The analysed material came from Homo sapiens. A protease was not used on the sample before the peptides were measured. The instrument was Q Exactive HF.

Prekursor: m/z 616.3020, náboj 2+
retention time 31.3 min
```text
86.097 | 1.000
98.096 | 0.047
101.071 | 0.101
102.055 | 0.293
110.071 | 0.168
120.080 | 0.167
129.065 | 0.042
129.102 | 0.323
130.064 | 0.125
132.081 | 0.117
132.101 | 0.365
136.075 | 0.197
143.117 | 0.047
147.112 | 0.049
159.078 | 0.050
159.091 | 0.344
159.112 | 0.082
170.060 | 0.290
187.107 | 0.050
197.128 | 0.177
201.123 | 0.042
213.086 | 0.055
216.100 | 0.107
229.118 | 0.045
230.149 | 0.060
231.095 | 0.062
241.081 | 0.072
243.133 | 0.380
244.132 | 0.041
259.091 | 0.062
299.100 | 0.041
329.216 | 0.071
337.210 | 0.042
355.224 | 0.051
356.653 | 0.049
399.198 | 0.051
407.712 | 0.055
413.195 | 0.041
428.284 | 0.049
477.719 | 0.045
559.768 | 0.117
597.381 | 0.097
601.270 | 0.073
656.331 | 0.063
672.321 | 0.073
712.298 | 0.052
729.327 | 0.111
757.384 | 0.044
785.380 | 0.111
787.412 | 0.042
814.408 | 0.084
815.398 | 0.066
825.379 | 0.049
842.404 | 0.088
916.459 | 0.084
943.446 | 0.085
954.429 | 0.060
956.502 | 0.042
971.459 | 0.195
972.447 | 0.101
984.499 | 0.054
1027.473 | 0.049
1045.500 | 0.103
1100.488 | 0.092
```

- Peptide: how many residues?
  Number of residues: 9.

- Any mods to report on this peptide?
  No, nothing to report.

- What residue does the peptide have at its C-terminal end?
  Leucine or isoleucine [L/I].

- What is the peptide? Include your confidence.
  WEERQIEEL
How sure: very strong
Next best: none found

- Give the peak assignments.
  86.097 → L/I immonium
243.133 → y2-H2O
132.101 → y1
159.091 → W immonium
102.055 → E immonium
971.459 → b7
729.327 → b5
1045.500 → y8
101.071 → Q immonium
1100.488 → b8
842.404 → b6
916.459 → y7
814.408 → a6
601.270 → b4
241.081 → internal EE-H2O
259.091 → internal EE
231.095 → internal EE-CO
954.429 → b7-NH3
712.298 → b5-NH3
825.379 → b6-NH3
356.653 → b5-NH3 2+
477.719 → b7-NH3 2+
787.412 → y6
413.195 → b6-NH3 2+

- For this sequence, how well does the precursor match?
  Theoretical m/z = 616.3013, thus error = +1.1 ppm.

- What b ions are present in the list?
  b4, b5, b6, b7 and b8.

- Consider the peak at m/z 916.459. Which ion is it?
  m/z 916.459: y7, the last 7 residues (ERQIEEL), charge 1+.